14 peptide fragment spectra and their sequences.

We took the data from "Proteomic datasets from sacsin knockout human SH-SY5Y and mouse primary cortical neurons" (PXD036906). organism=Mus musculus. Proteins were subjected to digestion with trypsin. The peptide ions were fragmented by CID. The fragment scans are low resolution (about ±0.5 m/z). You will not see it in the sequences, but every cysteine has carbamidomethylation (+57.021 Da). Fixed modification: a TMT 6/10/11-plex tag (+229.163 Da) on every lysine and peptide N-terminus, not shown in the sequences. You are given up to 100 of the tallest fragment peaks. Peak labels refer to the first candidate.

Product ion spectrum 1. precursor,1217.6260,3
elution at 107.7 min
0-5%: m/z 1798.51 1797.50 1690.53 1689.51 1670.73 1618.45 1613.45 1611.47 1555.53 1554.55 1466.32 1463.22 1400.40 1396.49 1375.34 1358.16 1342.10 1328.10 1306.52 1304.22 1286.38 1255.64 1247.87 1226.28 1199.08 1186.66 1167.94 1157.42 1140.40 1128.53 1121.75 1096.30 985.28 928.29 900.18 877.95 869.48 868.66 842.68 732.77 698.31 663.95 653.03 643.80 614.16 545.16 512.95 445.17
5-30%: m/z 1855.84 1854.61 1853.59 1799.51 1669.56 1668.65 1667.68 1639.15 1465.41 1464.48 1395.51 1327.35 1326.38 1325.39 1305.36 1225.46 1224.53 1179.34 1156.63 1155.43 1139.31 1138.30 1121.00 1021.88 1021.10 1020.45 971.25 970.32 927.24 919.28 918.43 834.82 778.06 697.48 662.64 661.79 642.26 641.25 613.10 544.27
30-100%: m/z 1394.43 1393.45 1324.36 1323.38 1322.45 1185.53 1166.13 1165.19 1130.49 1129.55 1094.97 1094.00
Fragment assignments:
1322.45,y11
1323.38,y11 M+1
1165.19,b22++
1129.55,b21++
1094.00,b20++
1393.45,y12
918.43,b17-H2O++
641.25,b5
1020.45,b19++
697.48,y12++
1667.68,b15
661.79,y11++
1668.65,b15 M+1
1121.00,b21-H2O++ or b21-NH3++
642.26,b5 M+1
778.06,b14++
1464.48,y13
1138.30,y9
1465.41,y13 M+1
1225.46,y10
544.27,y3
1224.53,y11-H3PO4
970.32,y7
877.95,b16++
1226.28,y10 M+1
545.16,y3 M+1
1255.64,b11
445.17,b3
Matches:
1. GASPVPESSLTADLLSVDAFAAPSPASTAS(+79.97)PAK - 0.85
2. GASPVPESSLTADLLSVDAFAAPSPAS(+79.97)TASPAK - 0.05
3. GASPVPESSLTADLLSVDAFAAPSPAST(+79.97)ASPAK - 0.05
Same sequence; the site is what is uncertain.

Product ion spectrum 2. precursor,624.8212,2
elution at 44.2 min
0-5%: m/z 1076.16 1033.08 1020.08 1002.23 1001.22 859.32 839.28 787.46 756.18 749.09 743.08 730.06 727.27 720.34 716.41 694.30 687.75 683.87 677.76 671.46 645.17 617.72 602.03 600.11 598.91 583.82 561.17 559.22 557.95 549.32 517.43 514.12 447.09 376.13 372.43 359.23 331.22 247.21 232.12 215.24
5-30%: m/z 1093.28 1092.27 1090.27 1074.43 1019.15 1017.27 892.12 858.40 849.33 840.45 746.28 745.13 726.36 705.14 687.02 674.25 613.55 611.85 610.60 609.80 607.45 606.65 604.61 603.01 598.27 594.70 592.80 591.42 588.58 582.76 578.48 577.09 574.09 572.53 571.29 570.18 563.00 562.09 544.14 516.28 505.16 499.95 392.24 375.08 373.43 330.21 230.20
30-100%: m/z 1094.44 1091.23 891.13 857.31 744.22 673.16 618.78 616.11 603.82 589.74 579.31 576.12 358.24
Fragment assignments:
673.16,b3
616.11,prec-H2O++
891.13,y7
576.12,y5
857.31,b5
358.24,b1
744.22,b4
705.14,y6
1017.27,b6
375.08,y3-NH3
544.14,b2
892.12,y7 M+1
1074.43,b7
330.21,a1
577.09,y5 M+1
745.13,b4 M+1
505.16,y4
516.28,a2
858.40,b5 M+1
674.25,b3 M+1
645.17,a3
376.13,y3-NH3 M+1
839.28,b5-H2O
232.12,y2
359.23,b1 M+1
Matches:
1. QWEALCGR - 0.99

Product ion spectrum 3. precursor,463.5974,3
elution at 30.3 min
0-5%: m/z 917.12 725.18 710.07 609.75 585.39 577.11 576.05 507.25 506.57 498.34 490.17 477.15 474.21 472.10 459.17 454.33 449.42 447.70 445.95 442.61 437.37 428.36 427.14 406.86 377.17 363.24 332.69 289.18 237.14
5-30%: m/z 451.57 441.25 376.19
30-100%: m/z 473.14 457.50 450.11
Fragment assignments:
457.50,prec-H2O+++
450.11,b7++
473.14,y2-NH3
441.25,b7-H2O++
376.19,y1
406.86,b6++
507.25,b8++
332.69,y4++
490.17,y2
725.18,b5
498.34,b8-H2O++
474.21,y2-NH3 M+1
377.17,y1 M+1
Matches:
1. TEPPASSNK - 0.98

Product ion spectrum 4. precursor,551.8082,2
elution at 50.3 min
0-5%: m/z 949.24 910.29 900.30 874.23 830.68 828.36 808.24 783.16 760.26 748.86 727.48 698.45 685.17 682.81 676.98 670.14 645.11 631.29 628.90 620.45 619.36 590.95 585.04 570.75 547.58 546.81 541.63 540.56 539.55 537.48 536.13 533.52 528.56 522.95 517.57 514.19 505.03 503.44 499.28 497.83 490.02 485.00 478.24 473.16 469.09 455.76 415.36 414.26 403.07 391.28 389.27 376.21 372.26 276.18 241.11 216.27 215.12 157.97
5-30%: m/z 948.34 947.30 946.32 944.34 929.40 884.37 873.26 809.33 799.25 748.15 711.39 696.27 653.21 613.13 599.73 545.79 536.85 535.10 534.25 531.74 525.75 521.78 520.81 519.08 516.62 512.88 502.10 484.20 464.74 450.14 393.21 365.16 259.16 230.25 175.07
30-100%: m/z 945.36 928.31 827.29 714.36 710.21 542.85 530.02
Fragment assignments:
542.85,prec-H2O++
928.31,b6
827.29,b5
714.36,b4
710.21,y6
175.07,y1
393.21,b1
613.13,b3
365.16,a1
653.21,y5
696.27,b4-H2O
809.33,b5-H2O
929.40,b6 M+1
711.39,y6 M+1
450.14,b2
828.36,b5 M+1
910.29,b6-H2O
473.16,y4-NH3
Matches:
1. YGYTITR - 0.99

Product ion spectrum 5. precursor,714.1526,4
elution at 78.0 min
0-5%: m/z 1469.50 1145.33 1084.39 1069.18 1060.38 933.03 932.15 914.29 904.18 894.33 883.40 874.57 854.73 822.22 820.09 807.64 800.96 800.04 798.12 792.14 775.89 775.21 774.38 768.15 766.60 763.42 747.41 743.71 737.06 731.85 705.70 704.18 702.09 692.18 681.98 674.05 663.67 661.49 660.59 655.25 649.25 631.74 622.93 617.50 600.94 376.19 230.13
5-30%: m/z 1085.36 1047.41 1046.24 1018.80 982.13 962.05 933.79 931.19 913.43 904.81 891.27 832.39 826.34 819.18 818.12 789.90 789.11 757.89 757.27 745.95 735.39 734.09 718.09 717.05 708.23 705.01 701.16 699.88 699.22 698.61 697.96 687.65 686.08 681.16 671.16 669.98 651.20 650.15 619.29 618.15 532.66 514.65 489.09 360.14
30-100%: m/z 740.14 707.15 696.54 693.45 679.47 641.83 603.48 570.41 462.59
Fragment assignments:
679.47,b14+++
641.83,b13+++
693.45,b8++
603.48,b12+++
570.41,b11+++
618.15,y5
832.39,b18+++
789.11,b17+++ or b10-H2O++
650.15,b4
818.12,y7
489.09,y4
532.66,b10+++
697.96,y16+++
982.13,y15++
619.29,y5 M+1
1018.80,b14++
819.18,y7 M+1
360.14,y3
913.43,y14++ or y8-H2O
891.27,b6
699.22,y6-H2O
651.20,b4 M+1
962.05,b13++
1069.18,b15++
763.42,b5
1145.33,y10
Matches:
1. SFADLQHKPLLVDLTVEEGQR - 0.99

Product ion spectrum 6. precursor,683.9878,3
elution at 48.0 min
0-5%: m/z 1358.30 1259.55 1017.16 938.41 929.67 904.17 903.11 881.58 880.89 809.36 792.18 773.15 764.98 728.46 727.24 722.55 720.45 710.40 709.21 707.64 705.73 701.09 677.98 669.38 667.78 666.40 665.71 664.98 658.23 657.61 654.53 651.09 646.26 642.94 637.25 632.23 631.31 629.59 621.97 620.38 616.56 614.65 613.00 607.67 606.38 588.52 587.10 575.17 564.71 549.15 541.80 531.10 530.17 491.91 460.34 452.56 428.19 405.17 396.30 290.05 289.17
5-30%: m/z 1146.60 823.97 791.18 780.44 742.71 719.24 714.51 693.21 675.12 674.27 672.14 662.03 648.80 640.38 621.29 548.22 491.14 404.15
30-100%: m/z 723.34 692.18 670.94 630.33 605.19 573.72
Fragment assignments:
630.33,b10++
692.18,y7
723.34,b12++
605.19,y6
670.94,b11-H2O++
573.72,b9++
742.71,b13-H2O++
719.24,b5
791.18,y8
548.22,y5
780.44,b14++
823.97,b15++
1146.60,b9
714.51,b12-H2O++
675.12,y7-NH3
674.27,y7-H2O
693.21,y7 M+1
491.14,y4
621.29,b10-H2O++
404.15,y3
666.40,y13++
1259.55,b10
677.98,prec-H2O+++
587.10,y6-H2O
564.71,b9-H2O++
938.41,b17++
530.17,y5-H2O
792.18,y8 M+1
881.58,b16++
549.15,y5 M+1
606.38,y6 M+1
289.17,y2
405.17,y3 M+1
Matches:
1. TEDGSPSNELVSGGSDNR - 0.99

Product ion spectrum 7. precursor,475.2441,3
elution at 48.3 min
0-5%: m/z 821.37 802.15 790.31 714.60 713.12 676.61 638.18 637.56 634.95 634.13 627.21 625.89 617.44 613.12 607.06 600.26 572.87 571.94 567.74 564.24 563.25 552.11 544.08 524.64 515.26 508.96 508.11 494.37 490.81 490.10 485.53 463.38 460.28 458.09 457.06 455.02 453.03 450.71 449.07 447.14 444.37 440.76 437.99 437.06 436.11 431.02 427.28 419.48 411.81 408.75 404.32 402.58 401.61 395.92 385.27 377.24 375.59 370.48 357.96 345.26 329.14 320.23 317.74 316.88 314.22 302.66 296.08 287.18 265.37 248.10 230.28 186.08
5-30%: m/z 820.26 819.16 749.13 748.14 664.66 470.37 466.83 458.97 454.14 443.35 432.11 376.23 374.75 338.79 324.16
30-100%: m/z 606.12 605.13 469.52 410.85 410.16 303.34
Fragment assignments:
410.16,b6++
303.34,y5++
605.13,y5
606.12,y5 M+1
469.52,prec-H2O+++
819.16,b6
374.75,b5++
820.26,b6 M+1
748.14,b5
508.11,y4
634.13,b4
431.02,y8++
287.18,b1
790.31,y7
563.25,b3
Matches:
1. GFEANAPAFDR - 0.99

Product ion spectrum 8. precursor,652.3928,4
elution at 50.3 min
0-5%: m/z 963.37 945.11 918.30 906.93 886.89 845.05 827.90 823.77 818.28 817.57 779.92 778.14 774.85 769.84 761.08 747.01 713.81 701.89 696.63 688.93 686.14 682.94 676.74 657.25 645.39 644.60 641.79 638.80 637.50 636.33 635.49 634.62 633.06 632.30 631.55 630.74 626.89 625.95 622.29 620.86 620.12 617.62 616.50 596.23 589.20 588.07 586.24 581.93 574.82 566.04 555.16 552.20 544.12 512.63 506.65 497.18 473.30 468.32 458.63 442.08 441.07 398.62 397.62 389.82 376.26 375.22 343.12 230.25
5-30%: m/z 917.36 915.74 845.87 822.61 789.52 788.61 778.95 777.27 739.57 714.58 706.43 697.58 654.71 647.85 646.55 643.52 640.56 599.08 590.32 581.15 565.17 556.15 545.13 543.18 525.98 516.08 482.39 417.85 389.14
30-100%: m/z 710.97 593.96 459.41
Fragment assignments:
593.96,y7++
710.97,b11++
459.41,y4++
516.08,y5++
482.39,b7++
714.58,y9++
590.32,b9++
739.57,b12++
822.61,y11++
525.98,b8++
845.87,b14++
647.85,prec-H2O++++
915.74,y13++
640.56,b4
778.95,y10++
Matches:
1. LVTPHGESEQIGVIPSKK - 0.99

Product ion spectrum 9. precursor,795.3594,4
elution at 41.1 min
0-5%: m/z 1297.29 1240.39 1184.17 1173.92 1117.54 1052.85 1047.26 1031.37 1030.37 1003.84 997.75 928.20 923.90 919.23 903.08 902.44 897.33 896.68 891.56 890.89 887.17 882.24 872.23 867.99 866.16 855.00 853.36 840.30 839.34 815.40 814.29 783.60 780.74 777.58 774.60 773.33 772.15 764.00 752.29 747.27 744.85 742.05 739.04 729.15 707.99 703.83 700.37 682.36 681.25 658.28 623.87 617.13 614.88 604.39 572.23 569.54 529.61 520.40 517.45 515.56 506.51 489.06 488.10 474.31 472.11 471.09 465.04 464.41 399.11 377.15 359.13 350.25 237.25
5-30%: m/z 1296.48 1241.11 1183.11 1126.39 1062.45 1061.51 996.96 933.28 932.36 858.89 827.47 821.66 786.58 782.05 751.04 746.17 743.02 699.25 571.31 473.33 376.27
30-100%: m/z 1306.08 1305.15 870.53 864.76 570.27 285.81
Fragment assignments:
570.27,y3
1305.15,b23++
285.81,y3++
1126.39,b20++
473.33,y2
571.31,y3 M+1
932.36,b17++
1061.51,b19++
782.05,b14++
996.96,b18++
858.89,b16-H2O++
746.17,y17+++
376.27,y1
1296.48,b23-NH3++ or b23-H2O++
1183.11,b21++
699.25,y4
839.34,b15++
867.99,b16++
474.31,y2 M+1
604.39,b4
814.29,y5
377.15,y1 M+1
700.37,y4 M+1
Matches:
1. ASESPAGGGSSECRDGEEEENDEPPK - 0.99

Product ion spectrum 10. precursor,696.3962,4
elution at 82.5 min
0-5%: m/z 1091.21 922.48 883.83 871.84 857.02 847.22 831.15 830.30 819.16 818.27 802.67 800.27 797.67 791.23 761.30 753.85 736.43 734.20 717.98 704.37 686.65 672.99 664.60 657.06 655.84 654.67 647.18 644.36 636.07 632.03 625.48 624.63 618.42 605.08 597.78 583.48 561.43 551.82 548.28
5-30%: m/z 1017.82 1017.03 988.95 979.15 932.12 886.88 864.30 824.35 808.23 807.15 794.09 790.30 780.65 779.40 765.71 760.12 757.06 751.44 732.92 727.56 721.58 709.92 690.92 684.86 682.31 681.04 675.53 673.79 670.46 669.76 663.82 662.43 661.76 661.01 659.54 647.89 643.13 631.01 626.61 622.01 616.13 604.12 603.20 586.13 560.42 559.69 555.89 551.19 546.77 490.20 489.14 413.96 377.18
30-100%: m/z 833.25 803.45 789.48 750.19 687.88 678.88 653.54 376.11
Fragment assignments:
376.11,y1
833.25,b11++
789.48,b10++
750.19,y4
603.20,y3
682.31,b8++
1017.03,b15++
489.14,y2
377.18,y1 M+1
932.12,b13++
988.95,b14++
559.69,y8++
490.20,y2 M+1
830.30,b3-H2O
Matches:
1. KFNGEDVDTISPTLGFNIK - 0.99

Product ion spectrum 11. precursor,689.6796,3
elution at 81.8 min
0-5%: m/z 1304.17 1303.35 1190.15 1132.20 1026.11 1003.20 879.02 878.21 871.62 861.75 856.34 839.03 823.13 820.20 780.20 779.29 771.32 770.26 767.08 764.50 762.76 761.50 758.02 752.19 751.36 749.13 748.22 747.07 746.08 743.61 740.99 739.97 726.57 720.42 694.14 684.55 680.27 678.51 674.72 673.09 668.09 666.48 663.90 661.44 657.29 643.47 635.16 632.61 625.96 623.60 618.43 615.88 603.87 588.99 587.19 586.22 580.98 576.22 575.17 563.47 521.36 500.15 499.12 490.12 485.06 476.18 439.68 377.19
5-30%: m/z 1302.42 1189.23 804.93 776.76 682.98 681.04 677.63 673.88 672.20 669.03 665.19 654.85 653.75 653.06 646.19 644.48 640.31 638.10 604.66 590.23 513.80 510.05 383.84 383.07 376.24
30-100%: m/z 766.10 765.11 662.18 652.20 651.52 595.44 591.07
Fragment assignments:
652.20,b9++
765.11,y7
595.44,b8++
766.10,y7 M+1
383.07,y7++
1189.23,b8
1302.42,b9
510.05,y4
1190.15,b8 M+1
878.21,y8
439.68,y8++
1303.35,b9 M+1
580.98,y5
668.09,y6
879.02,y8 M+1
Matches:
1. YFLQGMGYIPSASM(+15.99)TR - 0.99

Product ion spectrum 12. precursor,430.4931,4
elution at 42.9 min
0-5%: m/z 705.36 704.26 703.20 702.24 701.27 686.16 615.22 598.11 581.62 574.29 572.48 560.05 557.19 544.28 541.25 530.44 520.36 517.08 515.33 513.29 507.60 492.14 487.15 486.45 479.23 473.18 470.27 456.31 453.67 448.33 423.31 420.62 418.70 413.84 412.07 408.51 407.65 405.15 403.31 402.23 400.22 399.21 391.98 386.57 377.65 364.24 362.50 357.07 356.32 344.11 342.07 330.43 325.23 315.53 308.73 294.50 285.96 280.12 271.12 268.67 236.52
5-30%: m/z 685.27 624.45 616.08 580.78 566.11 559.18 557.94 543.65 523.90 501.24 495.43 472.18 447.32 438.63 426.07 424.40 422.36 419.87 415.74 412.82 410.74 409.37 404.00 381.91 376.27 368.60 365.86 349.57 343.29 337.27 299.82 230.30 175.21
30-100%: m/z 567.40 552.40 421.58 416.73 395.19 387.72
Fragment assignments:
416.73,y12+++
552.40,y10++
387.72,y11+++
580.78,y11++
426.07,prec-H2O++++
343.29,b1
472.18,b2
523.90,y9++
438.63,y7++
175.21,y1
495.43,y8++
624.45,y12++
399.21,y3
473.18,b2 M+1
Matches:
1. IESGGGNILIHHSR - 0.99

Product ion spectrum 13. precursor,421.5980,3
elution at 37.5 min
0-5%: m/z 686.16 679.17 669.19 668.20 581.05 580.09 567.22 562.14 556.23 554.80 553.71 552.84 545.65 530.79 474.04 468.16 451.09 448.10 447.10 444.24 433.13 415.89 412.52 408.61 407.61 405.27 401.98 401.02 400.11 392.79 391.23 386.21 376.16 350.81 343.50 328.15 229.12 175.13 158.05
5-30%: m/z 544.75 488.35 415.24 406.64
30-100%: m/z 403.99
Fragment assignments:
488.35,b6++
406.64,b5++
544.75,b7++
451.09,y3
580.09,y4
567.22,b3-NH3
175.13,y1
468.16,b2-NH3
386.21,b1
581.05,y4 M+1
Matches:
1. RVVVEYLR - 0.99

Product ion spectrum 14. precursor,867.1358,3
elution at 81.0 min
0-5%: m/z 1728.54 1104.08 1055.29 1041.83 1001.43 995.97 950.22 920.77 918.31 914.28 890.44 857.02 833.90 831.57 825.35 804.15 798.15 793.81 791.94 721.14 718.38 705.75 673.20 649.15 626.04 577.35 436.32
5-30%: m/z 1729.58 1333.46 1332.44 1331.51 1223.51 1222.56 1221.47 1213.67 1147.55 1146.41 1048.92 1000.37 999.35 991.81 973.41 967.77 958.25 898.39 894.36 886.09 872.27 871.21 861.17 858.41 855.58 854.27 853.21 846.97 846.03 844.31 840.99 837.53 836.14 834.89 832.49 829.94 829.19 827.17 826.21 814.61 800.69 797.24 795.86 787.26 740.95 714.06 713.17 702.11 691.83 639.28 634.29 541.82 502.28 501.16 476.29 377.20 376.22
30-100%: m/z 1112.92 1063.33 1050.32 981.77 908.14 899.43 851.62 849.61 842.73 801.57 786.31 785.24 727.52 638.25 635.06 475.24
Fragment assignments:
635.06,b10++
981.77,b16++
908.14,b15++
851.62,b14++
785.24,y4
1063.33,b17++
638.25,y3
842.73,b14-H2O++ or b14-NH3++
1050.32,y17++
727.52,b12++
1112.92,b18++
786.31,y4 M+1
475.24,y2
898.39,y5
800.69,b13++
376.22,y1
999.35,y6
501.16,b2
1000.37,y6 M+1
639.28,y3 M+1
861.17,prec-H2O+++
1331.51,y9
691.83,b11++
1146.41,y7
871.21,b6
476.29,y2 M+1
872.27,b6 M+1
854.27,b6-NH3
502.28,b2 M+1
541.82,b8++
377.20,y1 M+1
577.35,b9++
914.28,y14++
Matches:
1. RDPSSVPNADNAFTLFYVK - 0.99